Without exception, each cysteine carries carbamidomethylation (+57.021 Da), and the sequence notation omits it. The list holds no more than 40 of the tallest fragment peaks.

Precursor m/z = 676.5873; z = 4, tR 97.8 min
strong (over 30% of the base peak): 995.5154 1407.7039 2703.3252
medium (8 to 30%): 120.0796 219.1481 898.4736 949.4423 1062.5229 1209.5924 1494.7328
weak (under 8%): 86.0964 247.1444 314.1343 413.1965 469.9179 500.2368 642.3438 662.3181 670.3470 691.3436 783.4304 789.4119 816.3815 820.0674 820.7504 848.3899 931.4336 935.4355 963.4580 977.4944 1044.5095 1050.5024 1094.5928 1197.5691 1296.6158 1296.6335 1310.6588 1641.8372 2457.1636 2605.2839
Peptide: VFDDGKWTLFSPSEVPDLHDLTGK
Match confidence: 0.99
Mods: none | Elemental formula: C124H183N29O39 | Theoretical neutral mass: 2702.3228 Da | Explained intensity: 89% | Cleavages seen: 13 of 23 | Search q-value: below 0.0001 | Order not shown by the fragments: V1-F2, D3-K6, S13-E14, H19-K24
Fragment ions: {"86.0964": "immonium L/I", "120.0796": "immonium F", "219.1481": "a2", "247.1444": "b2", "314.1343": "internal PSE", "469.9179": "y13^3", "662.3181": "b6", "670.3470": "y6", "691.3436": "internal PDLHDL", "783.4304": "y7", "848.3899": "b7", "898.4736": "y8", "931.4336": "b8-H2O", "949.4423": "b8", "977.4944": "y9-H2O", "995.5154": "y9", "1044.5095": "b9-H2O", "1062.5229": "b9", "1094.5928": "y10", "1209.5924": "b10", "1296.6335": "b11", "1310.6588": "y12", "1407.7039": "y13", "1494.7328": "y14", "1641.8372": "y15", "2457.1636": "y22", "2703.3252": "p"}

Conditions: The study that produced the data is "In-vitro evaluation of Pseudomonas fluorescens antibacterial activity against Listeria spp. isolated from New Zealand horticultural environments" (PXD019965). The sample is from Pseudomonas fluorescens. Cultures grown 24 h in BHI broth, pelleted; whole-cell lysates urea-denatured, cysteines alkylated with iodoacetamide, trypsin digested; nanoLC-MS/MS on TripleTOF 6600 with information-dependent acquisition, ProteinPilot search against UniProt P. fluorescens. Sample details: material: cells; medium: BHI broth; time: 24 h growth; extract: whole-cell lysate, tryptic digest. Protease used: trypsin. The mass spectrometer used for acquisition was TripleTOF 6600.